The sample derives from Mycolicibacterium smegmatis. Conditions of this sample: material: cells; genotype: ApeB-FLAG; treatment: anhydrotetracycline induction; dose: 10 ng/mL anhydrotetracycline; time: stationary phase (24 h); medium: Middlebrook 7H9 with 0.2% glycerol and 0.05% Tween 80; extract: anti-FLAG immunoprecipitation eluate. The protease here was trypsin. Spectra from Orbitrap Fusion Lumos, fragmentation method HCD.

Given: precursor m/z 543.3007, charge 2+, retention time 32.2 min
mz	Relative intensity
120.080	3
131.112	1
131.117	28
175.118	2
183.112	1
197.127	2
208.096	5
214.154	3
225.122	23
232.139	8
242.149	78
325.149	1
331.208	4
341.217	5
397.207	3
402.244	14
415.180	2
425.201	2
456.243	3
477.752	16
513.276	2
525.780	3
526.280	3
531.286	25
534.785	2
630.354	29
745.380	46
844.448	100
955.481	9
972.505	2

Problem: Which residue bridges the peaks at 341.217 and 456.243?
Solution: Measured gap 115.026 versus residue mass 115.027: a match to aspartate (D).

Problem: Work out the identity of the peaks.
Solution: 175.118 (y1), 214.154 (a2), 225.122 (b2-NH3), 232.139 (y2), 242.149 (b2), 331.208 (y3), 341.217 (b3), 402.244 (y4), 415.180 (internal DVEA), 456.243 (b4), 477.752 (y9-H2O(2+)), 513.276 (y5-H2O), 531.286 (y5), 534.785 (precursor-NH3(2+)), 630.354 (y6), 745.380 (y7), 844.448 (y8), 955.481 (y9-NH3), 972.505 (y9)

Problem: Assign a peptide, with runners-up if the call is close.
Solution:
* LQVDVEAVGR (confidence 99%)

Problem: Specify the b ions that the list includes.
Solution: b2, b3 and b4.

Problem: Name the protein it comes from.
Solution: Integral membrane protein (MSMEG_5066, A0R2C8), residues 21 to 30.